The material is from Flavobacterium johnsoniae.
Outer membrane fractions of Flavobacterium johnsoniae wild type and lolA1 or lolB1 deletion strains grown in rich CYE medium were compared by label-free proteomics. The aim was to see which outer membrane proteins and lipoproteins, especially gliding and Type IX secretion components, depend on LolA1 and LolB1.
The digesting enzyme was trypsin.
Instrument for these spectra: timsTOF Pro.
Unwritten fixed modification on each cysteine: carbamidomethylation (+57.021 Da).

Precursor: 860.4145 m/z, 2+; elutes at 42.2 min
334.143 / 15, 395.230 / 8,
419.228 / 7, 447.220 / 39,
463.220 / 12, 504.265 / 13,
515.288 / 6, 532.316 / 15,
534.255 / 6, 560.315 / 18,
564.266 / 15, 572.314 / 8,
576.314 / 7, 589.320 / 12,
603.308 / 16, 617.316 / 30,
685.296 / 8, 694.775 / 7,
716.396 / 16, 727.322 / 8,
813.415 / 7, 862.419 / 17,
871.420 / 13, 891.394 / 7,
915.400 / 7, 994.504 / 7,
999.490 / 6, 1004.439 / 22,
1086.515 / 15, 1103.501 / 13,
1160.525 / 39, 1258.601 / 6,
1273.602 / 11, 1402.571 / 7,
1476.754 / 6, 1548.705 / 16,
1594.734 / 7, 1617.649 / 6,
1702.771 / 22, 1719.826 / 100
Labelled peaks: y4 at 463.220, y5 at 564.266, y6 at 727.322, y8 at 1004.439, y9 at 1103.501, y10 at 1160.525, y11 at 1273.602, b4 at 447.220, b5 at 560.315, b7 at 716.396, b8-NH3 at 813.415, a4 at 419.228, a5 at 532.316, p at 1719.826, int(GFE) at 334.143
Ranking: {"IGFELGVNYYTSNDK": "99%"}
Chemical formula: C78H114N18O26 | Mass error: -0.4 ppm | Bond coverage: 7 of 14 | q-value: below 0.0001 | Observed mass: 1718.814 Da